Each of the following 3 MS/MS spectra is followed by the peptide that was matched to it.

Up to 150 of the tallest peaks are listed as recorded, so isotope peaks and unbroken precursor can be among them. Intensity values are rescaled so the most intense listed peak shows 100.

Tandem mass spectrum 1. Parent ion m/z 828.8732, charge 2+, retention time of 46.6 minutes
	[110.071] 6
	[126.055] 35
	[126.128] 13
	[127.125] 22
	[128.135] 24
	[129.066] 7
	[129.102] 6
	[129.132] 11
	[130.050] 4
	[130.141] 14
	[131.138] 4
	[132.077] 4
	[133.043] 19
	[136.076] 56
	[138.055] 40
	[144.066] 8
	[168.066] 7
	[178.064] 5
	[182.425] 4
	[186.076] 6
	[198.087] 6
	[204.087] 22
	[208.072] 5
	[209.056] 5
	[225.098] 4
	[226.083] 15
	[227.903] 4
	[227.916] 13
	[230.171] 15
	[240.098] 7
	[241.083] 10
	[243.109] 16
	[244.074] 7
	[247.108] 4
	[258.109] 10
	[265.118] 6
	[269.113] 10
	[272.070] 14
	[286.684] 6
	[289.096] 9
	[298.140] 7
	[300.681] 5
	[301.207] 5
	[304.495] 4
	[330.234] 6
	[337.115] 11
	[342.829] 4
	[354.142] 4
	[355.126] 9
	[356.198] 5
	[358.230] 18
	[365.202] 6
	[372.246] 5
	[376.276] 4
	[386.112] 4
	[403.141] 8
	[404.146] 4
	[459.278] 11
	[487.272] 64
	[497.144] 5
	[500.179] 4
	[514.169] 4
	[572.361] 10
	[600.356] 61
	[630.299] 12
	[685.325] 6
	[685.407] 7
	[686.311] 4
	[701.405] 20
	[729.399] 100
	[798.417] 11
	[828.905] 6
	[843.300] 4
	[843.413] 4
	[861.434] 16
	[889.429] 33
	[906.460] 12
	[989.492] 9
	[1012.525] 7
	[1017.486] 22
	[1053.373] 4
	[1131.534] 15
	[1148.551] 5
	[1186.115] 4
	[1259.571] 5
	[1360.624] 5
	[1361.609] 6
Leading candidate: (tmt)-QEIEC(cam)QNQEYS (confidence 99%)
Error: +1.1 ppm
Explained intensity: 59%
Bonds covered: 8 of 10
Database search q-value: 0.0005
Specificity: one end was not made by the enzyme
Marked peaks:
- y(2), 269.113
- b(1), 358.230
- b(2), 487.272
- b(3), 600.356
- b(4), 729.399
- b(5), 889.429
- b(6), 1017.486
- b(7), 1131.534
- a(1), 330.234
- a(2), 459.278
- a(3), 572.361
- a(4), 701.405
- a(5), 861.434
- a(6), 989.492
- int. QE-H2O, 240.098
- int. QN, 243.109
- int. QE, 258.109
- int. C(cam)Q, 289.096
- int. C(cam)QN, 403.141
- Imm-C(cam), 133.043
- Imm-Y, 136.076
- cleaved tag, 230.171
- tag reporter, 126.128
- tag reporter, 127.125
- tag reporter, 128.135
- tag reporter, 129.132
- tag reporter, 130.141
- tag reporter, 131.138
- int. C(cam)QN isotope, 404.146

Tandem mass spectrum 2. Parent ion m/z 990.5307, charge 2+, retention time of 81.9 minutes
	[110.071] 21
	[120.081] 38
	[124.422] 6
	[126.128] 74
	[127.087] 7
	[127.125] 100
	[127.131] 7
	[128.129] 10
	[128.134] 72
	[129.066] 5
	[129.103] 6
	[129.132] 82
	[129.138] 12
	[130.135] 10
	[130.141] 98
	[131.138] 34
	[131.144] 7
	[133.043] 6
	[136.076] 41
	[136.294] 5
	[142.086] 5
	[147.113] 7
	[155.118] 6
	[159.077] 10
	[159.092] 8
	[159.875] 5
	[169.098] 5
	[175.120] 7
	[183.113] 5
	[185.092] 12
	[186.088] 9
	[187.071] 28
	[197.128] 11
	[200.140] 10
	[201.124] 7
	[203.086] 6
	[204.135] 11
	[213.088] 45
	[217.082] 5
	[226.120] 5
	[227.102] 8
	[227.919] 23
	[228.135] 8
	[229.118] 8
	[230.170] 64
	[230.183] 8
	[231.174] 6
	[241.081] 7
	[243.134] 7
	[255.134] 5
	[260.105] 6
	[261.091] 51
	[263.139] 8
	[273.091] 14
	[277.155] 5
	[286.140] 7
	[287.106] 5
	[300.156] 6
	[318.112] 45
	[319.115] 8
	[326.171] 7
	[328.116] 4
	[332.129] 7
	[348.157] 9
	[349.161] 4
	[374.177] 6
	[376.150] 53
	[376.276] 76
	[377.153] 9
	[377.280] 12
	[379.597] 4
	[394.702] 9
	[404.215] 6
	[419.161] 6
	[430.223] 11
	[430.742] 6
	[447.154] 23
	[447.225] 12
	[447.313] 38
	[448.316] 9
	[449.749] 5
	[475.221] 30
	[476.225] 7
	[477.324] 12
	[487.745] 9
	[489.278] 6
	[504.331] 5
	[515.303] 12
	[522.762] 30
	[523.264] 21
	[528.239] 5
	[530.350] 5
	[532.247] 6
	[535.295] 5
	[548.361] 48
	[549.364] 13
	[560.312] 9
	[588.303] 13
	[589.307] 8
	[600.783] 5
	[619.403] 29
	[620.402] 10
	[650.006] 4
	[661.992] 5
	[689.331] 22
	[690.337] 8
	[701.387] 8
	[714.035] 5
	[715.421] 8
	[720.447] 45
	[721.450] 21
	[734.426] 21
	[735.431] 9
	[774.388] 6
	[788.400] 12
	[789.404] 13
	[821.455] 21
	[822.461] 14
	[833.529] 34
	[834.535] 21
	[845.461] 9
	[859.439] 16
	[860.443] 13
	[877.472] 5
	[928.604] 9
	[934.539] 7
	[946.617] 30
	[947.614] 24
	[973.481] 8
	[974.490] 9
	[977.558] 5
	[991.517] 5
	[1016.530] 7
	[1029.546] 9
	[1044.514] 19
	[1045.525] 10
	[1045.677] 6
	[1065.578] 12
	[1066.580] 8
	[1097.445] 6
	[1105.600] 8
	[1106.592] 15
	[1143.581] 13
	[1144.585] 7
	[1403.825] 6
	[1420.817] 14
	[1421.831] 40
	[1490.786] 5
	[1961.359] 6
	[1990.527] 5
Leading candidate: DAMELPDYVLLTATAK(tmt) (confidence 99%)
Error: -1.0 ppm
Explained intensity: 56%
Bonds covered: 12 of 15
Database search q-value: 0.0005
Marked peaks:
- y(1), 376.276
- y(2), 447.313
- y(3), 548.361
- y(4), 619.403
- y(5), 720.447
- y(6), 833.529
- y(7), 946.617
- y(8), 1045.677
- y(11), 1420.817
- b(2), 187.071
- b(3), 318.112
- b(4), 447.154
- y(3)-H2O, 530.350
- y(7)-H2O, 928.604
- a(2), 159.077
- a(4), 419.161
- int. LPD, 326.171
- int. AME, 332.129
- int. MEL, 374.177
- int. PDY, 376.150
- int. PDYV, 475.221
- int. PDYVL, 588.303
- int. PDYVLL, 701.387
- Imm-Y, 136.076
- cleaved tag, 230.170
- tag reporter, 126.128
- tag reporter, 127.125
- tag reporter, 127.131
- tag reporter, 128.129
- tag reporter, 128.134
- tag reporter, 129.132
- tag reporter, 129.138
- tag reporter, 130.135
- tag reporter, 130.141
- tag reporter, 131.138
- tag reporter, 131.144
- cleaved tag isotope, 231.174
- b(3) isotope, 319.115
- int. PDY isotope, 377.153
- y(1) isotope, 377.280
- y(2) isotope, 448.316
- int. PDYV isotope, 476.225
- y(3) isotope, 549.364
- int. PDYVL isotope, 589.307
- y(4) isotope, 620.402
- y(5) isotope, 721.450
- y(6) isotope, 834.535
- y(7) isotope, 947.614

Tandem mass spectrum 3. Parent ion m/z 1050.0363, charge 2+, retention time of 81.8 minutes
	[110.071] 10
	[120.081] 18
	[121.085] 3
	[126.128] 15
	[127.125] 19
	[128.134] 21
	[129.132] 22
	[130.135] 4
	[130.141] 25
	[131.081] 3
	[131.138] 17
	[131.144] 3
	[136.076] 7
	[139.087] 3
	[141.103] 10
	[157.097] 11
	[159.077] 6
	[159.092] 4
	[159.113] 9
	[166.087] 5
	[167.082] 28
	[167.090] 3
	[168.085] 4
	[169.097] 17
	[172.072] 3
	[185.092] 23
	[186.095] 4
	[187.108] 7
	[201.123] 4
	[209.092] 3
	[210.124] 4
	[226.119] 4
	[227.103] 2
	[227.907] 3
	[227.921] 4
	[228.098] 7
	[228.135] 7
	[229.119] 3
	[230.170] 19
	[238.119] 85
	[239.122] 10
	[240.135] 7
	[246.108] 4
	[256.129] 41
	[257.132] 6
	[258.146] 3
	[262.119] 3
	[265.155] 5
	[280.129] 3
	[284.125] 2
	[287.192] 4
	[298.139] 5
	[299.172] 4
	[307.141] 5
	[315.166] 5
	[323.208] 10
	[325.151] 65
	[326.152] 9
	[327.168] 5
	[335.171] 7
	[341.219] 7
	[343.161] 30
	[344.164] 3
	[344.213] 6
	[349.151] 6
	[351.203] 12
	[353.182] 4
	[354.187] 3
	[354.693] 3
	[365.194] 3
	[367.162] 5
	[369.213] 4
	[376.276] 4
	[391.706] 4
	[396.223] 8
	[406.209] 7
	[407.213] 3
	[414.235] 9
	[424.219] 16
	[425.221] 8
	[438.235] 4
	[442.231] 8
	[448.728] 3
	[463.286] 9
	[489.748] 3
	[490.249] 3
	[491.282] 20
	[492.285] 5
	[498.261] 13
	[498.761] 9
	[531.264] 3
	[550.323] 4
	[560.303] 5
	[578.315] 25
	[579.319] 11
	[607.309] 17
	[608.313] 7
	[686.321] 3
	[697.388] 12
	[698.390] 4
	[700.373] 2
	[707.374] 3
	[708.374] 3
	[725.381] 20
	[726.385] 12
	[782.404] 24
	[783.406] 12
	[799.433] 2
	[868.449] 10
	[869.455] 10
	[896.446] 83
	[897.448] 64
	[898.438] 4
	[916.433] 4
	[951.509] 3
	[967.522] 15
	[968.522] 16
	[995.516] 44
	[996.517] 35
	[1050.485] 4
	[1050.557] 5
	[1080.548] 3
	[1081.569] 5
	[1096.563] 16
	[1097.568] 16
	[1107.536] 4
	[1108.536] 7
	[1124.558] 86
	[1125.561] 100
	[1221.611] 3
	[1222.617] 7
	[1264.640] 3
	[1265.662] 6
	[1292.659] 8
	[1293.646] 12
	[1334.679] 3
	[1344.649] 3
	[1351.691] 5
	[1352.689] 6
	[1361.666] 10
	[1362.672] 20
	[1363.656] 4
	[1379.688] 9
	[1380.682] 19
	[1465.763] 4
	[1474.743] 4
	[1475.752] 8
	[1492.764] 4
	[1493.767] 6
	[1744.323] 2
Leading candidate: (tmt)-GGFSFGNVEPASLPSASVF (confidence 99%)
Error: +0.3 ppm
Explained intensity: 71%
Bonds covered: 15 of 18
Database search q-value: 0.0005
Specificity: one end was not made by the enzyme
Marked peaks:
- y(1), 166.087
- y(2), 265.155
- y(6), 607.309
- b(1), 287.192
- b(2), 344.213
- b(3), 491.282
- b(4), 578.315
- b(5), 725.381
- b(6), 782.404
- b(7), 896.446
- b(8), 995.516
- b(9), 1124.558
- b(10), 1221.611
- b(11), 1292.659
- b(12), 1379.688
- b(13), 1492.764
- b(4)-H2O, 560.303
- b(5)-H2O, 707.374
- b(9)-NH3, 1107.536
- b(12)-H2O, 1361.666
- b(13)-H2O, 1474.743
- a(3), 463.286
- a(4), 550.323
- a(5), 697.388
- a(7), 868.449
- a(8), 967.522
- a(9), 1096.563
- a(12), 1351.691
- int. SAS-H2O, 228.098
- int. PAS-H2O, 238.119
- int. ASV-H2O, 240.135
- int. SAS, 246.108
- int. PAS, 256.129
- int. ASV, 258.146
- int. EPA-H2O, 280.129
- int. EPA, 298.139
- int. NVE-H2O, 325.151
- int. NVE, 343.161
- int. PASL, 369.213
- int. PSASV, 442.231
- Imm-F, 120.081
- cleaved tag, 230.170
- tag reporter, 126.128
- tag reporter, 127.125
- tag reporter, 128.134
- tag reporter, 129.132
- tag reporter, 130.135
- tag reporter, 130.141
- tag reporter, 131.138
- tag reporter, 131.144
- Imm-F isotope, 121.085
- int. PAS-H2O isotope, 239.122
- int. PAS isotope, 257.132
- int. NVE-H2O isotope, 326.152
- int. NVE isotope, 344.164
- b(3) isotope, 492.285
- b(4) isotope, 579.319
- y(6) isotope, 608.313
- a(5) isotope, 698.390
- b(5) isotope, 726.385
- b(6) isotope, 783.406
- a(7) isotope, 869.455
- b(7) isotope, 897.448
- a(8) isotope, 968.522
- b(8) isotope, 996.517
- a(9) isotope, 1097.568
- b(9) isotope, 1125.561
- a(12) isotope, 1352.689
- b(13) isotope, 1493.767

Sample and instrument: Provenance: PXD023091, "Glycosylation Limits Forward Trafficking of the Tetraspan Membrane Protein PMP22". The sample derives from Homo sapiens. Sample conditions: strain: HEK293; material: cell lysate; treatment: anti-myc co-immunoprecipitation (PMP22 bait); extract: anti-myc immunoprecipitate; method: TMT 6-plex, MudPIT LC-MS/MS. Digest: trypsin. Precursors were fragmented using HCD.